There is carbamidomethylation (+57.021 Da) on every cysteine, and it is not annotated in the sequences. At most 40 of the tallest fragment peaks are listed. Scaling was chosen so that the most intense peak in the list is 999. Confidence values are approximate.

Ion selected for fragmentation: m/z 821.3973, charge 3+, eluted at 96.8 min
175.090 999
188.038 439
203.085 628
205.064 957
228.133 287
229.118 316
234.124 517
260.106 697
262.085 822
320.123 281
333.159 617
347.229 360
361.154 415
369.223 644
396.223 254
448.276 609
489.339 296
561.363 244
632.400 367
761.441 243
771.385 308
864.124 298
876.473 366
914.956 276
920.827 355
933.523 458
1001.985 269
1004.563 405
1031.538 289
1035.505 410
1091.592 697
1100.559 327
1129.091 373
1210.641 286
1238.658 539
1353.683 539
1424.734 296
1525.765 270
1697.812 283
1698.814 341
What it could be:
1. GM[Oxidation]GVVSAFGDTADFSAISEDTKLK | 0.99
Chemical formula: C106H168N26O39S
Theoretical neutral mass: 2461.1683 Da
Explained intensity: 45%
Protein's organism: Salmo salar
Residues the ladder does not order: G1-M2, S6-F8, G9-D10, I17-D20, T21-K24
Marked peaks:
205.064  b2
262.085  b3
1091.592  y10
333.159  a4
1238.658  y11
1353.683  y12
933.523  y8
361.154  b4
1004.563  y9
1698.814  y16 iso1
1424.734  y13
489.339  y4
1697.812  y16
320.123  int FGD
1525.765  y14
1001.985  y19++
396.223  b5-CH4SO

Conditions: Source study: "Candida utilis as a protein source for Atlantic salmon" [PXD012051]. Sample: Salmo salar. Enzyme: trypsin. The instrument was Q Exactive.